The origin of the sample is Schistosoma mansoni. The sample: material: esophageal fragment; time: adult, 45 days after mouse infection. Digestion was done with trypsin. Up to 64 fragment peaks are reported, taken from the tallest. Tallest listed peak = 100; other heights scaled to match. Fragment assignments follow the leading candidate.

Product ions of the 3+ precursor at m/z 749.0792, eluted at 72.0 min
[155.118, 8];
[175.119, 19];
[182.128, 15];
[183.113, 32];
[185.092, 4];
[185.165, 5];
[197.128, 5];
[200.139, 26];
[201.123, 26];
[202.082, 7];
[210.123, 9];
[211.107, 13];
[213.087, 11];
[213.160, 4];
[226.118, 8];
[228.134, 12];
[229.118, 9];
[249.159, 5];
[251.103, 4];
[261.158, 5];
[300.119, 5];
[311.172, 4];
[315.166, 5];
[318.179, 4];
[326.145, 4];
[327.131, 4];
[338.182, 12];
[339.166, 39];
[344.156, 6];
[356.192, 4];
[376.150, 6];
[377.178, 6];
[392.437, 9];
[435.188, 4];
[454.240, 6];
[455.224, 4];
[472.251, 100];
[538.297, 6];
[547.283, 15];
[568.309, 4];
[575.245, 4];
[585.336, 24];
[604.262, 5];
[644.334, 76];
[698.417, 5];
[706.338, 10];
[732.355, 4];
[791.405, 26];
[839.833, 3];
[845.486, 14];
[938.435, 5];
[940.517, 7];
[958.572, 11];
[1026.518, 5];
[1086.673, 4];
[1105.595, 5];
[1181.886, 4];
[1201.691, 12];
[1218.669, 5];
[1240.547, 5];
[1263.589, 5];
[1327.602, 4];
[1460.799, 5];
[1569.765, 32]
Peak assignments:
- y2 +NK, 261.158
- y3 +G, 318.179
- y5 +PG, 472.251
- y6 +L, 585.336
- y7 +I, 698.417
- y8 +F, 845.486
- y9 +L, 958.572
- y10 +K, 1086.673
- y11 +D, 1201.691
- b2 +QV, 228.134
- b3 +Q, 356.192
- b11(2+), 644.334
- y5-NH3, 455.224
- y6-NH3, 568.309
- y13-NH3, 1460.799
- b2-H2O, 210.123
- b2-NH3, 211.107
- b3-H2O, 338.182
- b3-NH3, 339.166
- b5-H2O, 538.297
- b9-H2O, 1026.518
- a2, 200.139
- internal LS-H2O, 183.113
- internal SP, 185.092
- internal LS, 201.123
- internal PD, 213.087
- internal SPD, 300.119
- internal PGGN, 326.145
- internal PDY, 376.150
- internal PDYLD, 604.262
- internal PDYLDK, 732.355
Top hit: QVQLSPDYLDKLFILPGGNK (confident)
Error: +0.2 ppm; Backbone bonds with an ion: 11 of 19; Protein match: 2-phosphoxylose phosphatase 1 (A0A3Q0KN94); Protein positions: 60-79; Species: Schistosoma mansoni; Measured neutral mass: 2244.216 Da; Residues whose order the peaks leave open: Q1-V2, L4-L9, P16-G17, N19-K20
Probably co-isolated: DLYSNIVLSGGSTM(ox)FPGISDR, charge 3, m/z 749.03; its peaks: y1 175.119, b2 229.118, y3 377.178, y5 547.283, b6 706.338, y7 791.405, y8 938.435, y13 1327.602